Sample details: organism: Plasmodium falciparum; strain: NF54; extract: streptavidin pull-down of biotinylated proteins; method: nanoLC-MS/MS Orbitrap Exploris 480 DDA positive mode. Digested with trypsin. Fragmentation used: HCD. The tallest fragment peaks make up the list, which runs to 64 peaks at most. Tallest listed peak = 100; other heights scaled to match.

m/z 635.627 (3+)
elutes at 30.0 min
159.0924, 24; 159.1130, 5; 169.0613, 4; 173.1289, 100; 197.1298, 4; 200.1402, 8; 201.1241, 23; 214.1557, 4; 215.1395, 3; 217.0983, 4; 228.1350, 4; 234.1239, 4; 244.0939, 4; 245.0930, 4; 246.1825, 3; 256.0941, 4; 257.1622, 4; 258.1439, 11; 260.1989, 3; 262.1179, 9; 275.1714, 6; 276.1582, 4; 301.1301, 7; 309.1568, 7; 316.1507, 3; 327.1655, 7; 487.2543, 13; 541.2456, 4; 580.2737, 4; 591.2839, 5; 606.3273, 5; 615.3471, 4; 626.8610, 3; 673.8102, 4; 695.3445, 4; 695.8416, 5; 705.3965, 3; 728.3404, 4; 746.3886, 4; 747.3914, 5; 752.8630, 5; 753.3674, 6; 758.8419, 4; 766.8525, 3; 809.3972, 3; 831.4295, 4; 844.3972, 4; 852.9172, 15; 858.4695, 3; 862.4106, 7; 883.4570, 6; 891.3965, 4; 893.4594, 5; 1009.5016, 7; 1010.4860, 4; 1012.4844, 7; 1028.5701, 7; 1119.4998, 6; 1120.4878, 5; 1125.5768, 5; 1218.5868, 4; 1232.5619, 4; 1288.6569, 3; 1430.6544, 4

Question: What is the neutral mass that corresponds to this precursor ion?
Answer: Mass (neutral) 1903.859 Da, computed as (m/z − 1.00728) × 3.

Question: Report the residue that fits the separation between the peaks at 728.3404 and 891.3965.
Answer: The step is 163.0561; tyrosine (Y) has residue mass 163.0633 and matches it.

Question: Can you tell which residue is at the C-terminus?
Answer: K (lysine).

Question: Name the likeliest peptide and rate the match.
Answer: EGSVWNINNYHWEEK
How sure: 99%

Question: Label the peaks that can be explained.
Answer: Imm-W (159.0924), b2-H2O (169.0613), b3-H2O (256.0941), y2-H2O (258.1439), y2 (276.1582), b5-H2O (541.2456), y4 (591.2839), y10++ (673.8102), y5 (728.3404), y11++ (766.8525), y6 (891.3965), y8 (1119.4998), y9 (1232.5619)
Probable co-eluting peptide: SISLDTYIEHMKPDQK, charge 3, m/z 635.66; its peaks: b2 (201.1241), y2 (275.1714), y4 (487.2543), y5 (615.3471), y6 (746.3886), y9 (1125.5768)